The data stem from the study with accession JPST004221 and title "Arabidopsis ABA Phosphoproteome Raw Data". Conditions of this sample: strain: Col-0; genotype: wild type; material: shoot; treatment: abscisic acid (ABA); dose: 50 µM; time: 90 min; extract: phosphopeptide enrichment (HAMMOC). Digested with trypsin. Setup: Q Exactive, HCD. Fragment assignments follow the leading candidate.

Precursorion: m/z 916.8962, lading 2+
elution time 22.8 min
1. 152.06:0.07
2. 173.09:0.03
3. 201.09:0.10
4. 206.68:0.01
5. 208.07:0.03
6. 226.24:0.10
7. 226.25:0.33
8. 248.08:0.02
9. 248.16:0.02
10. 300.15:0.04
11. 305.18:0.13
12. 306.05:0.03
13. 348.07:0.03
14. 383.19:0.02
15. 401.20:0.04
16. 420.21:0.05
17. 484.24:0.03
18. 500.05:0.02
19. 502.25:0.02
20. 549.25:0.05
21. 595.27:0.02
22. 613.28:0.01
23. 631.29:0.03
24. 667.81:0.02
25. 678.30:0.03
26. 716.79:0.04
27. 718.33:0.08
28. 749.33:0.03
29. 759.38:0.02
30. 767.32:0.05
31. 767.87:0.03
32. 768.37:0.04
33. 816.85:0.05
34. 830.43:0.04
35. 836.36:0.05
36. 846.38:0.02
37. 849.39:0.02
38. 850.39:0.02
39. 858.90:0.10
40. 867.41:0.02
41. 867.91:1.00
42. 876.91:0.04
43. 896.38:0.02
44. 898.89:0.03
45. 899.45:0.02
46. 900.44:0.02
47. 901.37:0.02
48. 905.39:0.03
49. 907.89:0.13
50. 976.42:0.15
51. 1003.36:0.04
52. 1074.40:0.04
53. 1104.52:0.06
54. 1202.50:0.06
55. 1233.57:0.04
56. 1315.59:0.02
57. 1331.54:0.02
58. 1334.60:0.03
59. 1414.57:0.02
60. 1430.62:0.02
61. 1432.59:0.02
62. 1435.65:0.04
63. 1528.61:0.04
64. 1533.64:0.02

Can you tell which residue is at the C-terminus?
K = lysine.

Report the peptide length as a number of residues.
Number of residues: 17.

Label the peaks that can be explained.
* 248.16 = y2
* 305.18 = y3
* 420.21 = y4
* 549.25 = y5
* 678.30 = y6
* 749.33 = y7
* 836.36 = y8
* 1003.36 = y9
* 1074.40 = y10
* 1202.50 = y11
* 1331.54 = y12
* 1432.59 = y13
* 716.79 = y13(2+)
* 1533.64 = y14
* 767.32 = y14(2+)
* 816.85 = y15(2+)
* 201.09 = b2
* 300.15 = b3
* 401.20 = b4
* 502.25 = b5
* 631.29 = b6
* 830.43 = b8
* 1528.61 = b14
* 905.39 = y9-H3PO4
* 976.42 = y10-H3PO4
* 1104.52 = y11-H3PO4
* 1334.60 = y13-H3PO4
* 1414.57 = y13-H2O
* 667.81 = y13-H3PO4(2+)
* 1435.65 = y14-H3PO4
* 718.33 = y14-H3PO4(2+)
* 767.87 = y15-H3PO4(2+)
* 383.19 = b4-H2O
* 484.24 = b5-H2O
* 613.28 = b6-H2O
* 899.45 = b9-H3PO4
* 1315.59 = b13-H3PO4
* 1430.62 = b14-H3PO4
* 173.09 = a2
* 867.91 = prec-H3PO4(2+)
* 907.89 = prec-H2O(2+)

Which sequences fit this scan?
AEVTTEKAS[Phospho]SAEEDGTK 95%

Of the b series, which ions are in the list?
b2, b3, b4, b5, b6, b8 and b14.

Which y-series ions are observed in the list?
y2, y3, y4, y5, y6, y7, y8, y9, y10, y11, y12, y13, y14 and y15.